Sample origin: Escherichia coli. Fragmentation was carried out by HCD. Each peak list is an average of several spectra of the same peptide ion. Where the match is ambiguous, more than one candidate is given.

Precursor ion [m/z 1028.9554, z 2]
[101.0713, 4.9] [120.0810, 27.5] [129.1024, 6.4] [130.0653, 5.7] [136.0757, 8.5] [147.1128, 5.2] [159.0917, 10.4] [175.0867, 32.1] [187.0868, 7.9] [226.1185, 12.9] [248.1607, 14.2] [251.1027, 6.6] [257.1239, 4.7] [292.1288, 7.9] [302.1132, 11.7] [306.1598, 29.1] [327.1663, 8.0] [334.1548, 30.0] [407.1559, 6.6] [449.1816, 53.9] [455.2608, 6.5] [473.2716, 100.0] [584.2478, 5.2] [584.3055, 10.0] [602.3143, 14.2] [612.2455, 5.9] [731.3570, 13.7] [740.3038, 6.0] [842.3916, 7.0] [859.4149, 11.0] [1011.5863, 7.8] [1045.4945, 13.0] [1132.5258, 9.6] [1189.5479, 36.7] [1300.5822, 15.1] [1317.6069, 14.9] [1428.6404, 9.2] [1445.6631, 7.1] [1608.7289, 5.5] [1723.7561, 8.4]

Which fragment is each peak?
y4 (473.2716) | b3 (449.1816) | y10 (1189.5479) | b2 (334.1548) | a2 (306.1598) | immonium F (120.0810) | y11-NH3 (1300.5822) | y11 (1317.6069) | y2 (248.1607) | y5 (602.3143) | y6 (731.3570) | y8 (1045.4945) | int(PQ) (226.1185) | int(WD) (302.1132) | y7 (859.4149) | immonium W (159.0917) | y5-H2O (584.3055) | y9 (1132.5258) | y12-NH3 (1428.6404) | immonium Y (136.0757) | y14 (1723.7561) | int(PQT) (327.1663) | int(YQ) (292.1288) | y12 (1445.6631) | y7-NH3 (842.3916) | int(DYQ) (407.1559) | y4-H2O (455.2608) | y1-H2O (129.1024) | b5 (740.3038) | b4 (612.2455) | y13 (1608.7289) | y1 (147.1128) | a4 (584.2478) | immonium Q (101.0713) | int(QQ) (257.1239)

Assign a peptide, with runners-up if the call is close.
FWDYQQGSWQEEPQTK 99%

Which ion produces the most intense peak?
What appears at m/z 473.2716 is y4, namely the last 4 residues (PQTK), charge 1+.

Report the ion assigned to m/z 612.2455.
The ion b4 accounts for m/z 612.2455: the first 4 residues (FWDY), charge 1+.

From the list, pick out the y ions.
y1, y2, y4, y5, y6, y7, y8, y9, y10, y11, y12, y13 and y14.

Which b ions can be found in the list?
b2, b3, b4 and b5.